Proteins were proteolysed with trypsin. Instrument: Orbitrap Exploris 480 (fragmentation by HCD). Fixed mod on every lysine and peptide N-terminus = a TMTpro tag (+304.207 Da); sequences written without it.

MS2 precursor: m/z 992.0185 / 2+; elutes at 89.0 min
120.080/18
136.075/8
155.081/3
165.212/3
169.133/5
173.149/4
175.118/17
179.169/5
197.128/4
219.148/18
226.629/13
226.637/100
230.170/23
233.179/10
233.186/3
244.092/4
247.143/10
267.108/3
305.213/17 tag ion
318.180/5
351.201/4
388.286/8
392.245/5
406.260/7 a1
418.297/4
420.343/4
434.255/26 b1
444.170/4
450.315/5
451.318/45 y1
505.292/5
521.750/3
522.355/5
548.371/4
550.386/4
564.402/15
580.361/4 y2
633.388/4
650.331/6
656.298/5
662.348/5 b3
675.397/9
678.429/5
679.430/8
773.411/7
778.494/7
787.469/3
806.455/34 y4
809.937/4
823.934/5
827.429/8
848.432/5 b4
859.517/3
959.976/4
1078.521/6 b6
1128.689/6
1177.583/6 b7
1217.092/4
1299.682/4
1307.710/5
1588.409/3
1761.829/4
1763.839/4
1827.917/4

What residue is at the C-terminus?
The residue is lysine (K).

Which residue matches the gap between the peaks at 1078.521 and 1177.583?
Observed 99.062, residue mass 99.068, matched to valine (V).

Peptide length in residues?
Number of residues: 11.

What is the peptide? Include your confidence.
1. EPMWETVPEEK, probability 0.99

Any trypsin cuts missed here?
None.

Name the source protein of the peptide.
Small ribosomal subunit protein uS10m (Mrps10, Q80ZK0), residues 145 to 155.

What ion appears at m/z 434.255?
What appears at m/z 434.255 is b1, namely the first residue (E), charge 1+.